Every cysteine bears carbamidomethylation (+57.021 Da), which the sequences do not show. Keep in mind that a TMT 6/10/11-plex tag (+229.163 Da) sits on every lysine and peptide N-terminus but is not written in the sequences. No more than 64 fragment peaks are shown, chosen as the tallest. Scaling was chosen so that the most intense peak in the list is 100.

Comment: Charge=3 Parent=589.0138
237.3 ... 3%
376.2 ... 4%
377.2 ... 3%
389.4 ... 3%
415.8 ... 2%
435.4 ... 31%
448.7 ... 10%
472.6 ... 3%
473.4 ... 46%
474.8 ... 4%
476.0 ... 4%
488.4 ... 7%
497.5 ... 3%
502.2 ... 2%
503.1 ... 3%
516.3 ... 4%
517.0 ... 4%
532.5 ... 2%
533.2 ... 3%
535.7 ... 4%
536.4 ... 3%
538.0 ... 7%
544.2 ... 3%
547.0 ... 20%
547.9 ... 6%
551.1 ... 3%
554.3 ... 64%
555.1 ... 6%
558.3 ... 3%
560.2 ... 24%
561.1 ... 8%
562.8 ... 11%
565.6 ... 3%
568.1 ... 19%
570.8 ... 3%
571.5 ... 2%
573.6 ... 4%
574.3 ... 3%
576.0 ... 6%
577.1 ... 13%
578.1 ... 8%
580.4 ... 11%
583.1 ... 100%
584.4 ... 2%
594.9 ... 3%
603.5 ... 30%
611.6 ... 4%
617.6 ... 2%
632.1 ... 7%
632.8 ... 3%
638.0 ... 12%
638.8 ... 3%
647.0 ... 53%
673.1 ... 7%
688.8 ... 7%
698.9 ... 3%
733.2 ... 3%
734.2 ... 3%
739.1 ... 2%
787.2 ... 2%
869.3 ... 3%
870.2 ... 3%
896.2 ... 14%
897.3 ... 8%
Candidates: {"ENAPPGTPVISPK": "very strong"}
Molecular formula: C74[13C]8H135N17[15N]2O23; Theoretical neutral mass: 1764.0187 Da; Precursor mass error: +0.5 ppm; Bonds covered: 7 of 12; Protein: Protocadherin-16 (Dchs1, E9PVD3); Protein positions: 2072-2084; Taxon: Mus musculus; Neutral mass: 1764.020 Da
Ion assignments: {"376.2": "y1 +K", "473.4": "y2 +P", "560.2": "y3 +S", "869.3": "y6 +PVI", "435.4": "y6^2", "562.8": "y9^2 +PGT", "544.2": "b3 +ENA", "896.2": "b7", "448.7": "b7^2", "547.0": "b9^2 +PV", "603.5": "b10^2 +I", "638.0": "b11-H2O^2 or y11-H2O^2", "647.0": "y11^2 or b11^2", "583.1": "precursor-H2O^3", "561.1": "y3 isotope", "897.3": "b7 isotope"}

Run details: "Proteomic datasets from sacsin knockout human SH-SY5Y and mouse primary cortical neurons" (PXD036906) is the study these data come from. Sample from Mus musculus. The enzyme used for digestion was trypsin. Fragmentation by CID. Expect fragment mass errors of up to 0.5 m/z.